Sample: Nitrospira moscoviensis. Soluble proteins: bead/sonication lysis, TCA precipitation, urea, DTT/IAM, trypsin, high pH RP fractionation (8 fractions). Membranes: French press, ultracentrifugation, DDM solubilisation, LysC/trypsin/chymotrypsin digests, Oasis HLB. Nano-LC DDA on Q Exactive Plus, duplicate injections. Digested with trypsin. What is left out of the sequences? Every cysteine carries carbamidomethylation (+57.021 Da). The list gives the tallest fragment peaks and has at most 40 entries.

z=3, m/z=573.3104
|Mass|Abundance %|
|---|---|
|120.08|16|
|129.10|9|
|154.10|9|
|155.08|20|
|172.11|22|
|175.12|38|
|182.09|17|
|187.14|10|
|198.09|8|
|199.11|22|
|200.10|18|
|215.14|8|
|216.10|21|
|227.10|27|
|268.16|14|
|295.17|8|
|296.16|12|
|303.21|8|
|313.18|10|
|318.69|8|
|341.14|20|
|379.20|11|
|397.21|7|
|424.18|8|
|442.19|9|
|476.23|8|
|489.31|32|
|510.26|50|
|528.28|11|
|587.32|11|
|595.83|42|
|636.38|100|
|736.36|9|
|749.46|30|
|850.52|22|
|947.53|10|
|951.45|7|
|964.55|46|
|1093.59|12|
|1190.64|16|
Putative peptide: QAITNPENTIFSVKR
Match probability: 99%
Chemical formula: C75H124N22O24 | Theoretical neutral mass: 1716.9159 Da | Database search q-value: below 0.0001 | Protein's organism: Nitrospira moscoviensis
Annotated peaks: 120.08 -> imm F, 172.11 -> a2, 175.12 -> y1, 182.09 -> b2-H2O, 187.14 -> internal IT-CO, 198.09 -> internal TN-H2O, 199.11 -> internal PE-CO, 200.10 -> b2, 215.14 -> internal IT, 216.10 -> internal TN, 227.10 -> internal PE, 295.17 -> b3-H2O, 296.16 -> b3-NH3, 303.21 -> y2, 313.18 -> b3, 318.69 -> y5 2+, 341.14 -> internal NPE, 397.21 -> b4-NH3, 442.19 -> internal TNPE, 489.31 -> y4, 510.26 -> b5-H2O, 528.28 -> b5, 587.32 -> y10-NH3 2+, 595.83 -> y10 2+, 636.38 -> y5, 736.36 -> b7-H2O, 749.46 -> y6, 947.53 -> y8-NH3, 951.45 -> b9-H2O, 964.55 -> y8, 1093.59 -> y9, 1190.64 -> y10